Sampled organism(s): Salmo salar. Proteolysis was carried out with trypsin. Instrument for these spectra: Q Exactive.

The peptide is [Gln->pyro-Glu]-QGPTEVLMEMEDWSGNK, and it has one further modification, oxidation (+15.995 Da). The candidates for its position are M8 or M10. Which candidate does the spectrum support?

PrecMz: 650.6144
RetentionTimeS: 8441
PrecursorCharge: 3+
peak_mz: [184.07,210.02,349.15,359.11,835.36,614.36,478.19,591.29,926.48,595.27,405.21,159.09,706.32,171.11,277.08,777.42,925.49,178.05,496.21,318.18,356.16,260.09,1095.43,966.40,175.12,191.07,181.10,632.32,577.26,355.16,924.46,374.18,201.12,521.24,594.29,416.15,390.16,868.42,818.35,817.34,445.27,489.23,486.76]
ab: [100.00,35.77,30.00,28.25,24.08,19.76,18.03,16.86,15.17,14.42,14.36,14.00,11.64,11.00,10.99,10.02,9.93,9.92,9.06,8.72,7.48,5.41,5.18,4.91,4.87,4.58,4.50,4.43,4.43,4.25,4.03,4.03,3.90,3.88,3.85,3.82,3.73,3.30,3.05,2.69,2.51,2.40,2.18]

Agreement with y8 at 966.40 and y9 at 1095.43 is found for M8 but not for M10. site: M8 | peptide: [Gln->pyro-Glu]-QGPTEVLM[Oxidation]EMEDWSGNK.

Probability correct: 98%
Identified fragments: 318.18 -> y3; 405.21 -> y4; 591.29 -> y5; 706.32 -> y6; 835.36 -> y7; 966.40 -> y8; 1095.43 -> y9; 496.21 -> b5; 595.27 -> b6; 817.34 -> y7-H2O; 349.15 -> b4-H2O; 478.19 -> b5-H2O; 577.26 -> b6-H2O; 489.23 -> int(EVLM[Oxidation]); 159.09 -> Imm-W